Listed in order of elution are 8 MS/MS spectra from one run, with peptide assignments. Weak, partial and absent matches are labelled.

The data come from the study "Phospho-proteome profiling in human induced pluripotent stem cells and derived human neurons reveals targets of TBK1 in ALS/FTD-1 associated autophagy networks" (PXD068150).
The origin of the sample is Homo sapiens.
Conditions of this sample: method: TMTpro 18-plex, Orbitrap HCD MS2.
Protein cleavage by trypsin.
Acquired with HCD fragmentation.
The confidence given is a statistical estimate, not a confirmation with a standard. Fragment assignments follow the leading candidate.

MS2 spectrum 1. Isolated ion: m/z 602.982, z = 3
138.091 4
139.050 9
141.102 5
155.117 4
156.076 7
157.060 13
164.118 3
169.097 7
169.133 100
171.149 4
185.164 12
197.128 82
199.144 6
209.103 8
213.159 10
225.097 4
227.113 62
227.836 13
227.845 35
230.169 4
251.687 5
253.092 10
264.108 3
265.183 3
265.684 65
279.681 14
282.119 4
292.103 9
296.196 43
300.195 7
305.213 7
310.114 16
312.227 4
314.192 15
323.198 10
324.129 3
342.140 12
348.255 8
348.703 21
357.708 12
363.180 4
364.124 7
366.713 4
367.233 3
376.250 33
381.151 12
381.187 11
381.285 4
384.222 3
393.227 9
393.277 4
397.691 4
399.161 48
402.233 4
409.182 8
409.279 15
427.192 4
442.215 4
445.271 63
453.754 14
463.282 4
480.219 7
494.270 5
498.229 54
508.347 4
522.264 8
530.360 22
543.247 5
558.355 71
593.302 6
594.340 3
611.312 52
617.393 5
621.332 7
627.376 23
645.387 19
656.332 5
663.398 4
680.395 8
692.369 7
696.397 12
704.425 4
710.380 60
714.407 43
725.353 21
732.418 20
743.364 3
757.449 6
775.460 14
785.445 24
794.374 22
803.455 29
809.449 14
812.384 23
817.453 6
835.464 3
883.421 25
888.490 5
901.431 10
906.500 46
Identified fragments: 227.113 y2, 342.140 y3, 399.161 y4, 498.229 y5, 611.312 y6, 710.380 y7, 809.449 y8, 906.500 y9, 453.754 y9 2+, 376.250 b1, 543.247 b2, 656.332 b3, 743.364 b4, 901.431 b6, 209.103 y2-H2O, 324.129 y3-H2O, 381.151 y4-H2O, 480.219 y5-H2O, 593.302 y6-H2O, 692.369 y7-H2O, 888.490 y9-H2O, 445.271 b2-H3PO4, 558.355 b3-H3PO4, 645.387 b4-H3PO4, 725.353 b4-H2O, 732.418 b5-H3PO4, 812.384 b5-H2O, 803.455 b6-H3PO4, 883.421 b6-H2O, 348.255 a1, 141.102 int AP-CO, 169.097 int AP, 169.133 int PV-CO, 171.149 int VV-CO, 185.164 int VL-CO, 197.128 int PV, 199.144 int VV, 213.159 int VL, 225.097 int DH-CO, 253.092 int DH, 296.196 int PVV, 310.114 int GDH, 312.227 int VVL, 367.233 int APVV, 409.182 int VGDH, 409.279 int PVVL, 508.347 int PVVLV, 305.213 whole tag
Peptide: (tmtpro)-AS(ph)LSSAPVVLVGDHA - 99%
Elemental formula: C70[13C]7H129N18[15N]2O27P; Backbone bonds with an ion: 12 of 14

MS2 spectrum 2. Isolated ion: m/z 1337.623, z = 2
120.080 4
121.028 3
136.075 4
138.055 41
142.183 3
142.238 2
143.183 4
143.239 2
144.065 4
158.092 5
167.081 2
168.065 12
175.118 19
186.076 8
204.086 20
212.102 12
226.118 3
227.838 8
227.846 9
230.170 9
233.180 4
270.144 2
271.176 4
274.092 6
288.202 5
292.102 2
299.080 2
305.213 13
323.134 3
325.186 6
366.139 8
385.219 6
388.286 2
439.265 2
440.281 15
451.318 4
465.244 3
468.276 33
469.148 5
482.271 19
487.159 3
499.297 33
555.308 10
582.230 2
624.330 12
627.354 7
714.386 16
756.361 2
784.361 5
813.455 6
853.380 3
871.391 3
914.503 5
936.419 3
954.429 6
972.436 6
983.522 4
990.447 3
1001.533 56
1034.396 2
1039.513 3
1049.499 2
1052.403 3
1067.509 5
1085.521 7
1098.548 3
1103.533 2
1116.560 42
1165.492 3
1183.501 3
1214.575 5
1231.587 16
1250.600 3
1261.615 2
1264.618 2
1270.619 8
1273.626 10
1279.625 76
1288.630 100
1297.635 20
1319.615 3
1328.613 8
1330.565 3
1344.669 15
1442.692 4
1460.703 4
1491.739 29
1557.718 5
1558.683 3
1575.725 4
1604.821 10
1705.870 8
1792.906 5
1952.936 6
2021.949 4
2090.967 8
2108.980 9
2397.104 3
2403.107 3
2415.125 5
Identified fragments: 175.118 y1, 288.202 y2, 499.297 y4, 627.354 y5, 714.386 y6, 813.455 y7, 914.503 y8, 1001.533 y9, 1116.560 y10, 1231.587 y11, 1344.669 y12, 1491.739 y13, 1604.821 y14, 1705.870 y15, 1792.906 y16, 1952.936 y17, 468.276 b1, 555.308 b2, 1183.501 b7, 1330.565 b8, 1558.683 b10, 158.092 y1-NH3, 271.176 y2-NH3, 385.219 y3-NH3, 482.271 y4-NH3, 983.522 y9-H2O, 1098.548 y10-H2O, 2021.949 y18-H3PO4, 2108.980 y19-H3PO4, 624.330 b3-H3PO4, 784.361 b4-H3PO4, 871.391 b5-H3PO4, 972.436 b6-H3PO4, 1052.403 b6-H2O, 1085.521 b7-H3PO4, 1165.492 b7-H2O, 1460.703 b10-H3PO4, 1575.725 b11-H3PO4, 440.281 a1, 1288.630 precursor-H3PO4 2+, 1328.613 precursor-H2O 2+, 212.102 int PN, 226.118 int QP, 325.186 int PNL, 120.080 imm F, 136.075 imm Y, 305.213 whole tag
Peptide: (tmtpro)-YSS(ph)C(cam)STIFLDDSTVSQPNLR - 98%
Elemental formula: C105[13C]7H178N27[15N]2O42PS; Backbone bonds with an ion: 18 of 19

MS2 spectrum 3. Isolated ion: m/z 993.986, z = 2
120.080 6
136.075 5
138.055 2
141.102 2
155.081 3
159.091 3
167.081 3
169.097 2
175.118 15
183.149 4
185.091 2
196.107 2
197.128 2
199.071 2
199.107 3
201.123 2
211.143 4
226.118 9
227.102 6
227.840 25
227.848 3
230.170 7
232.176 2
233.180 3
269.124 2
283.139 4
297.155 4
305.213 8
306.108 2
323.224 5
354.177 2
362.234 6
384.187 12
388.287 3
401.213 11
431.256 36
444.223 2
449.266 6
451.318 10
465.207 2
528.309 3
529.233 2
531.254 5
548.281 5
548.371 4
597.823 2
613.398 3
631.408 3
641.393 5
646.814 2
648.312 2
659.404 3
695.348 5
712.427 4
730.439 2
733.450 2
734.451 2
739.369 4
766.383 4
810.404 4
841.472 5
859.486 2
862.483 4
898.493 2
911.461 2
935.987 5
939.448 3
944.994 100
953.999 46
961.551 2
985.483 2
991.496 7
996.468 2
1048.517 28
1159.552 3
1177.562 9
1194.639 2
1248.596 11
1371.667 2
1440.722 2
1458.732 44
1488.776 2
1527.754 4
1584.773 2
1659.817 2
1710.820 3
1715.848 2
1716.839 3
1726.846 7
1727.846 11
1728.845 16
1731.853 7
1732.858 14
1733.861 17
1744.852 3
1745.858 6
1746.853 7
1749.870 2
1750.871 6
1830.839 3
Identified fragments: 175.118 y1, 401.213 y3, 548.281 y4, 695.348 y5, 766.383 y6, 991.496 y8, 1048.517 y9, 1177.562 y10, 1248.596 y11, 1458.732 y13, 362.234 b1, 529.233 b2, 739.369 b4, 810.404 b5, 939.448 b6, 996.468 b7, 384.187 y3-NH3, 531.254 y4-NH3, 1159.552 y10-H2O, 1440.722 y13-H2O, 1527.754 y14-H3PO4, 431.256 b2-H3PO4, 528.309 b3-H3PO4, 641.393 b4-H3PO4, 712.427 b5-H3PO4, 841.472 b6-H3PO4, 898.493 b7-H3PO4, 1194.639 b10-H3PO4, 1488.776 b12-H3PO4, 944.994 precursor-H3PO4 2+, 155.081 int GP, 183.149 int PL-CO, 199.107 int PE-CO, 211.143 int PL, 226.118 int PQ, 227.102 int PE, 283.139 int GPQ, 297.155 int PQA, 354.177 int GPQA, 444.223 int PQAF, 120.080 imm F, 305.213 whole tag
Peptide: (tmtpro)-GS(ph)PLAEGPQAFFPER - 99%
Elemental formula: C81[13C]7H133N20[15N]2O28P; Backbone bonds with an ion: 11 of 14

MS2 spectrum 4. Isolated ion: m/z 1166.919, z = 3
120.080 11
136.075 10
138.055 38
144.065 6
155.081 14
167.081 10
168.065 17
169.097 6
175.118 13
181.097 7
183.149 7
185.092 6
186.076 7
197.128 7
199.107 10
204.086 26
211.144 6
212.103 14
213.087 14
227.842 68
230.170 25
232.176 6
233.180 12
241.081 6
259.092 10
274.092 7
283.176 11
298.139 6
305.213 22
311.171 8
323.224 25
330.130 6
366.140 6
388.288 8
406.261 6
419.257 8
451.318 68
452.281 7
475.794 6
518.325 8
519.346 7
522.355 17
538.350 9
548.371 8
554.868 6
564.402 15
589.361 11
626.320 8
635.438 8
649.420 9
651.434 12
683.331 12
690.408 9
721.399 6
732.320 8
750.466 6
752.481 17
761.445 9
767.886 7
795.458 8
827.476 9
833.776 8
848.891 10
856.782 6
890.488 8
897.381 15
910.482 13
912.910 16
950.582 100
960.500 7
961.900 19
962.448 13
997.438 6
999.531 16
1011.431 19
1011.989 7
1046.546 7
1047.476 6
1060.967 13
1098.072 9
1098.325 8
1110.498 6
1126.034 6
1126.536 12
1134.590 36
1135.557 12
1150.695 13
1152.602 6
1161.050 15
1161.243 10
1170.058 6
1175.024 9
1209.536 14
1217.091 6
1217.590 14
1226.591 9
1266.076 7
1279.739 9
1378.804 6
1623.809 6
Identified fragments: 451.318 y1, 564.402 y2, 651.434 y3, 752.481 y4, 950.582 y6, 475.794 y6 2+, 1150.695 y8, 1279.739 y9, 1378.804 y10, 1217.091 y19 2+, 406.261 b1, 519.346 b2, 795.458 b4, 910.482 b5, 732.320 b9 2+, 897.381 b12 2+, 961.900 b13 2+, 1011.431 b14 2+, 1060.967 b15 2+, 1110.498 b16 2+, 1175.024 b17 2+, 683.331 b9-H3PO4 2+, 912.910 b13-H3PO4 2+, 962.448 b14-H3PO4 2+, 1011.989 b15-H3PO4 2+, 1126.034 b17-H3PO4 2+, 1209.536 b18-H2O 2+, 1266.076 b19-H2O 2+, 1161.243 precursor-NH3 3+, 120.080 imm F, 305.213 whole tag, 1126.536 b17-H3PO4 2+ M+1, 1217.590 y19 2+ M+1
Peptide: (tmtpro)-TLFEDRDS(ph)DSQDEVVVESLPTTSIK(tmtpro) - 98%
Elemental formula: C135[13C]14H243N32[15N]4O57P; Backbone bonds with an ion: 17 of 24

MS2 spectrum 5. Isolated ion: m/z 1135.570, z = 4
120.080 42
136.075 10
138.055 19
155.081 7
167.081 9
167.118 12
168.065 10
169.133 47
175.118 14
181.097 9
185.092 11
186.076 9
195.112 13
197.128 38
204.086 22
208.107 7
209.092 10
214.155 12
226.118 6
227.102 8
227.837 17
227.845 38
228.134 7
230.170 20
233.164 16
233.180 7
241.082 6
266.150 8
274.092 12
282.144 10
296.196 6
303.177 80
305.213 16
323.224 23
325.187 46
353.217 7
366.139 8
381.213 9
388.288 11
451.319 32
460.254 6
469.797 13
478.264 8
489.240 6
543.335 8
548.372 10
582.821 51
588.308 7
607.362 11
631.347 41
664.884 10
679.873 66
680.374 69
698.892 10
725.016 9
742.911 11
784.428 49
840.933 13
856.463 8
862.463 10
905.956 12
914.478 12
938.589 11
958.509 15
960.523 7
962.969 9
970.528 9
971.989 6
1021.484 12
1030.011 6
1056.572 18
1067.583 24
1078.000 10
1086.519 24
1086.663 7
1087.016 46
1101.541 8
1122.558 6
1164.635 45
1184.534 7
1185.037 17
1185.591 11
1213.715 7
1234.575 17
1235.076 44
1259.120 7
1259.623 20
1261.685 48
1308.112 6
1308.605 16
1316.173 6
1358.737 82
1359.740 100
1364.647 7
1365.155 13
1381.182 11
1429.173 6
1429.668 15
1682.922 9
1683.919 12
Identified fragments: 175.118 y1, 303.177 y2, 489.240 y4, 588.308 y5, 784.428 y7, 970.528 y9, 1067.583 y10, 1164.635 y11, 582.821 y11 2+, 1261.685 y12, 631.347 y12 2+, 1358.737 y13, 679.873 y13 2+, 1682.922 y16, 938.589 b3, 469.797 b3 2+, 543.335 b4 2+, 1213.715 b5, 607.362 b5 2+, 840.933 b9 2+, 962.969 b11 2+, 1078.000 b13 2+, 1185.037 b15 2+, 1234.575 b16 2+, 1308.112 b17 2+, 1364.647 b18 2+, 1429.173 b19 2+, 698.892 b7-H3PO4 2+, 856.463 b10-H3PO4 2+, 1086.519 b14-H3PO4 2+, 1185.591 b16-H3PO4 2+, 1259.120 b17-H3PO4 2+, 167.081 int PS-H2O, 167.118 int PP-CO, 169.133 int PV-CO, 185.092 int PS, 195.112 int PP, 197.128 int PV, 209.092 int EP-H2O, 226.118 int QP, 227.102 int EP, 228.134 int VQ, 282.144 int PPS, 296.196 int VPV, 325.187 int PVQ, 381.213 int PPSV, 478.264 int PPPSV, 120.080 imm F, 305.213 whole tag, 680.374 y13 2+ M+1, 1087.016 b14-H3PO4 2+ M+1, 1235.076 b16 2+ M+1, 1308.605 b17 2+ M+1, 1359.740 y13 M+1, 1365.155 b18 2+ M+1, 1429.668 b19 2+ M+1, 1683.919 y16 M+1
Peptide: (tmtpro)-SNK(tmtpro)FQNS(ph)SVEDDDDVVFIEPVQPPPPSVPVVADQR - 85% / (tmtpro)-SNK(tmtpro)FQNSS(ph)VEDDDDVVFIEPVQPPPPSVPVVADQR - 10%
Elemental formula: C185[13C]14H311N46[15N]4O68P; Backbone bonds with an ion: 21 of 34

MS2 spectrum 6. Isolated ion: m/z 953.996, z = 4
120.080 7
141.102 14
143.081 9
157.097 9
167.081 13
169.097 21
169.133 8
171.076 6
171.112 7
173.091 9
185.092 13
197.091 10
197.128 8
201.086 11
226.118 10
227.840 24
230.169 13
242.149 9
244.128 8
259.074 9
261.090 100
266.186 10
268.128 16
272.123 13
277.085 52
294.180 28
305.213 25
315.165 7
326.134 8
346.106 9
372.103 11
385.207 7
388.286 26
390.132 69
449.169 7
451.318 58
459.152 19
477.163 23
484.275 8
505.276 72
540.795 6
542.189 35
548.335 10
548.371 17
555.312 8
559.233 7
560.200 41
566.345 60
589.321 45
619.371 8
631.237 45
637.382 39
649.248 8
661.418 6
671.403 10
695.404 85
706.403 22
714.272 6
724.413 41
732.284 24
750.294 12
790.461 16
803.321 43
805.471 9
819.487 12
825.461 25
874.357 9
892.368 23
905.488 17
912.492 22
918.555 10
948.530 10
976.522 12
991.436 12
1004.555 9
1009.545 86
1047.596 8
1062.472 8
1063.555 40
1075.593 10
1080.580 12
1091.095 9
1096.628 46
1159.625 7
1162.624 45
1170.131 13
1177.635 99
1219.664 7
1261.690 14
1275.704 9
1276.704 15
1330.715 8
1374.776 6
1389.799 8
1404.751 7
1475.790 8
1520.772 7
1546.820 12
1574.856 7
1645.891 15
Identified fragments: 451.318 y1, 566.345 y2, 637.382 y3, 724.413 y4, 825.461 y5, 912.492 y6, 1009.545 y7, 505.276 y7 2+, 1080.580 y8, 540.795 y8 2+, 1177.635 y9, 589.321 y9 2+, 1276.704 y10, 1520.772 y12, 1091.095 y15 2+, 1170.131 y17 2+, 1219.664 y18 2+, 261.090 b2, 390.132 b3, 477.163 b4, 649.248 b6, 750.294 b7, 892.368 b9, 991.436 b10, 1062.472 b11, 548.335 y2-H2O, 619.371 y3-H2O, 706.403 y4-H2O, 1063.555 y8-NH3, 1159.625 y9-H2O, 197.091 b2-CH4SO, 326.134 b3-CH4SO, 459.152 b4-H2O, 560.200 b5-H2O, 631.237 b6-H2O, 732.284 b7-H2O, 803.321 b8-H2O, 874.357 b9-H2O, 449.169 a4, 141.102 int PA-CO, 143.081 int AA, 157.097 int PS-CO, 167.081 int PS-H2O, 169.097 int PA, 169.133 int VP-CO, 171.112 int AV, 173.091 int TA, 185.092 int PS, 197.128 int VP, 201.086 int AE, 226.118 int ATA-H2O, 242.149 int AAV, 244.128 int ATA, 259.074 int M(ox)E-H2O, 272.123 int AAE, 277.085 int M(ox)E, 315.165 int ATAA, 385.207 int AAEL, 559.233 int PSTSAD, 661.418 int DK(tmtpro)I, 790.461 int DK(tmtpro)IE, 305.213 whole tag
Peptide: (ac)-AM(ox)ESTATAAVAAELVSADK(tmtpro)IEDVPAPSTSADK(tmtpro) - 99%
Elemental formula: C150[13C]14H272N36[15N]4O60S; Backbone bonds with an ion: 22 of 31

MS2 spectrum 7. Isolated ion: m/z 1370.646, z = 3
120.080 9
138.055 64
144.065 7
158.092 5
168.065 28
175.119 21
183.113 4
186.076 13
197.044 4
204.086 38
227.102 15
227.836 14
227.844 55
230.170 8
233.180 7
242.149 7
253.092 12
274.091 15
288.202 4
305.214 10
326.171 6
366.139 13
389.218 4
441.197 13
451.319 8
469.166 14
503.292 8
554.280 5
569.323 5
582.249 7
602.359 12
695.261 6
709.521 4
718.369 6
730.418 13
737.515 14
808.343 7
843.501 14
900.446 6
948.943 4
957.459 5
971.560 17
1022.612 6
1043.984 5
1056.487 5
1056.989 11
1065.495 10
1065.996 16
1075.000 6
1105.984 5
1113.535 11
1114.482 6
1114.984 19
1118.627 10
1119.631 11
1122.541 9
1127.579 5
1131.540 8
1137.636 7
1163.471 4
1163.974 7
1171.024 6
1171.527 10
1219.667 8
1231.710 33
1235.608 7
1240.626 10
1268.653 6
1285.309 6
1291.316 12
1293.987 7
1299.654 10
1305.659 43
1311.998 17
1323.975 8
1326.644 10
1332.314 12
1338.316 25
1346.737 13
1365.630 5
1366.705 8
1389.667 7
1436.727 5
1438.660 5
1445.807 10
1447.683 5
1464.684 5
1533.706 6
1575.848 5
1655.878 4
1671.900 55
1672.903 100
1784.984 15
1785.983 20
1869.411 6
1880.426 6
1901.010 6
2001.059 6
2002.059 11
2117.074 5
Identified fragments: 175.119 y1, 288.202 y2, 503.292 y4, 602.359 y5, 730.418 y6, 843.501 y7, 971.560 y8, 1118.627 y9, 1231.710 y10, 1346.737 y11, 1445.807 y12, 1671.900 y14, 1784.984 y15, 2001.059 y17, 737.515 b1, 1235.608 b5, 1464.684 b8, 1163.471 b15 2+, 158.092 y1-NH3, 1022.612 b4-H3PO4, 1137.636 b5-H3PO4, 569.323 b5-H3PO4 2+, 1366.705 b8-H3PO4, 1533.706 b9-H3PO4, 1114.482 b15-H3PO4 2+, 1171.024 b16-H3PO4 2+, 709.521 a1, 326.171 int DIP, 389.218 int LFQ, 441.197 int PEVD, 469.166 int HDTD, 554.280 int PEVDL, 695.261 int PEHDTD, 120.080 imm F, 305.214 whole tag, 1119.631 y9 M+1, 1163.974 b15 2+ M+1, 1171.527 b16-H3PO4 2+ M+1, 1672.903 y14 M+1, 1785.983 y15 M+1, 2002.059 y17 M+1
Peptide: (tmtpro)-K(tmtpro)TS(ph)DDGGDS(ph)PEHDTDIPEVDLFQLQVNTLR - 70% / (tmtpro)-K(tmtpro)T(ph)SDDGGDS(ph)PEHDTDIPEVDLFQLQVNTLR - 25%

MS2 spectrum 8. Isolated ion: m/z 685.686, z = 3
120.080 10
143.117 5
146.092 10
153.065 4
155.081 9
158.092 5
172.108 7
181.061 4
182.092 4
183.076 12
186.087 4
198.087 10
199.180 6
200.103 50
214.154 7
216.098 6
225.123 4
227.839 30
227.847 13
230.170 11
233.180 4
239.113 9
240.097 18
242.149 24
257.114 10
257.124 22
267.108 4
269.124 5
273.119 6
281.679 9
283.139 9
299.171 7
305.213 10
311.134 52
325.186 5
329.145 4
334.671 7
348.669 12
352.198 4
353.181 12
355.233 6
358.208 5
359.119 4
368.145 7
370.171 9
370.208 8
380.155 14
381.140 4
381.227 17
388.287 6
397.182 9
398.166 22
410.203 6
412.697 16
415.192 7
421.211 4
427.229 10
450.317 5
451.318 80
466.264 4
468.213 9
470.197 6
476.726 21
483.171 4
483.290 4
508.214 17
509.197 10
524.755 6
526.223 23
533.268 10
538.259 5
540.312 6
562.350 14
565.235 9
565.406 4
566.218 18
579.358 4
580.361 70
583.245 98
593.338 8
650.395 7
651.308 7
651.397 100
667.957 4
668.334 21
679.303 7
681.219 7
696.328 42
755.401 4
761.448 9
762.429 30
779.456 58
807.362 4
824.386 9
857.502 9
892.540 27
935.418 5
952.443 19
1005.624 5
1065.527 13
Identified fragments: 451.318 y1, 580.361 y2, 651.397 y3, 779.456 y4, 892.540 y5, 1005.624 y6, 329.145 b3, 681.219 b6, 562.350 y2-H2O, 281.679 y2-H2O 2+, 761.448 y4-H2O, 762.429 y4-NH3, 381.227 y4-H2O 2+, 183.076 b2-H2O, 311.134 b3-H2O, 398.166 b4-H3PO4, 526.223 b5-H3PO4, 583.245 b6-H3PO4, 696.328 b7-H3PO4, 824.386 b8-H3PO4, 952.443 b9-H3PO4, 1065.527 b10-H3PO4, 158.092 int QG-CO, 172.108 int QA-CO, 186.087 int QG, 198.087 int SQ-H2O, 200.103 int QA, 214.154 int IQ-CO, 216.098 int SQ, 242.149 int IQ, 257.124 int QQ, 299.171 int QGI, 355.233 int QLL, 370.208 int IQQ, 427.229 int QGIQ, 483.290 int IQQL, 305.213 whole tag
Peptide: (ac)-ASQS(ph)QGIQQLLQAEK(tmtpro) - 60% / (ac)-AS(ph)QSQGIQQLLQAEK(tmtpro) - 40%